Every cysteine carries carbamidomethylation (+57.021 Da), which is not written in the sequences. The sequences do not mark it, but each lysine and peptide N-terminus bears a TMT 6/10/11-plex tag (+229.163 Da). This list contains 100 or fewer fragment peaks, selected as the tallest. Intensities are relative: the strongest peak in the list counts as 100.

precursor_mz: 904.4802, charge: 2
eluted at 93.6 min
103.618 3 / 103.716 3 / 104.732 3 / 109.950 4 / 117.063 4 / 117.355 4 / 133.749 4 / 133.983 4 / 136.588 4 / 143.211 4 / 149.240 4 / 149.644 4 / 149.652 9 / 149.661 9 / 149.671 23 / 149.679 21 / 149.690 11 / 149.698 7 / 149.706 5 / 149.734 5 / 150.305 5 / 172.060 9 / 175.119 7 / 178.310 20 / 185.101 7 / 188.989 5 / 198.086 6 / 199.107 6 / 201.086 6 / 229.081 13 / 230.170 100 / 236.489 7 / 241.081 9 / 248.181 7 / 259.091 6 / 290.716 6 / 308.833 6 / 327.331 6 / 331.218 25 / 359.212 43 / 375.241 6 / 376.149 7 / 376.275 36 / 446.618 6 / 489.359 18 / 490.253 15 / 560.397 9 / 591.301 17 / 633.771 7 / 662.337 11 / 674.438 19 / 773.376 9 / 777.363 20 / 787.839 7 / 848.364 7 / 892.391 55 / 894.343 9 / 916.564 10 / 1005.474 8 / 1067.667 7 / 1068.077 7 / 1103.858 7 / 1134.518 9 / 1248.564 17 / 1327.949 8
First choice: EMTADDLENALK
Match confidence: high, 99%
Formula: C71[13C]8H132N16[15N]2O27S
Calculated mass: 1806.9439 Da
Precursor error: +1.1 ppm
Cleavages seen: 11 of 11
Precursor neutral mass: 1806.946 Da
Specificity: one end was not made by the enzyme
Peak labels: 230.170 [cleaved tag]; 331.218 [a1]; 359.212 [b1]; 376.275 [y1]; 489.359 [y2]; 490.253 [b2]; 560.397 [y3]; 591.301 [b3]; 662.337 [b4]; 674.438 [y4]; 777.363 [b5]; 892.391 [b6]; 916.564 [y6]; 1005.474 [b7]; 1134.518 [b8]; 1248.564 [b9]

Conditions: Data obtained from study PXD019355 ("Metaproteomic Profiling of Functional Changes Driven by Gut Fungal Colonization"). The sample comes from Mus musculus. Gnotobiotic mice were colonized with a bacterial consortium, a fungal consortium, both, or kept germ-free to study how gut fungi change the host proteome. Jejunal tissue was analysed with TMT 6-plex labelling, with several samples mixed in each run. Recorded for this sample: material: jejunal tissue. The digestion used trypsin. Acquisition details: instrument Orbitrap Fusion Lumos, fragmentation HCD.